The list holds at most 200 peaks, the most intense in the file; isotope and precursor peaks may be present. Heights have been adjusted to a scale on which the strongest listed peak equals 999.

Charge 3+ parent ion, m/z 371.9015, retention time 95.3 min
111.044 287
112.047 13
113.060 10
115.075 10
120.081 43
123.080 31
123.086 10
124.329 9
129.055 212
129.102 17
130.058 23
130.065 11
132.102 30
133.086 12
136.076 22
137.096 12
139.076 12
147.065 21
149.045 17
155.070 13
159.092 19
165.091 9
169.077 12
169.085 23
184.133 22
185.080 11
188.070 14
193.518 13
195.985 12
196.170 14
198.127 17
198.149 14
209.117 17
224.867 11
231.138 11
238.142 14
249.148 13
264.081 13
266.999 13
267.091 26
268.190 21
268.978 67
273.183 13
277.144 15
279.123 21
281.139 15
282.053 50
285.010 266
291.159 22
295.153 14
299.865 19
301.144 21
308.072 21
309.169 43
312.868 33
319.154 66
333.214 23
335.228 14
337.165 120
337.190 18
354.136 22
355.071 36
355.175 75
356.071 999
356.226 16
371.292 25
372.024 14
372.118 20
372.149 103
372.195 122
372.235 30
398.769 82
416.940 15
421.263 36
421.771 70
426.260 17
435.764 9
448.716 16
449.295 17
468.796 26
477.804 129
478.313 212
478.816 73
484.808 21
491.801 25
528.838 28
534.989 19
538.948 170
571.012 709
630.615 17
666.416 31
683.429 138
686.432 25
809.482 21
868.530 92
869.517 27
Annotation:
ion	m/z
y(1)	132.102
y(5)	686.432
y(6)^2	421.771
y(7)^2	478.313
y(8)^2	528.838
b(6)	683.429
b(7)	869.517
b(8)^2	491.801
b(6)-18^2	333.214
immonium W	159.092
y(7)^2+i	478.816
Best candidate: GTLRVRWLL, 0.90
Formula: C52H88N16O11
Error: +0.7 ppm
Bonds covered: 7 of 8
Organism: Homo sapiens
Precursor neutral mass: 1112.683 Da
Order taken from the database: V5-R6

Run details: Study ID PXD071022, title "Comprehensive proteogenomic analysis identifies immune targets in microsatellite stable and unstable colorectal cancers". The specimen is from Homo sapiens. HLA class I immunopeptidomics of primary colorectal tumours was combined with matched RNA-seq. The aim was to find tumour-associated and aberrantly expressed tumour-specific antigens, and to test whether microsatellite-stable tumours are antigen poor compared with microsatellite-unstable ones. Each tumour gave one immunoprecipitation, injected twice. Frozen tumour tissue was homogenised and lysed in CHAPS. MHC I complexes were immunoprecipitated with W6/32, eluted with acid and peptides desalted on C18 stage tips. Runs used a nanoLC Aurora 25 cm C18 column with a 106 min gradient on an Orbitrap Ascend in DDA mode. Sample conditions: material: primary tumor tissue (colon); clinical group: colorectal adenocarcinoma; extract: HLA class I peptides (W6/32 immunoprecipitation). Undigested sample; no protease applied. The instrument used was Orbitrap Ascend.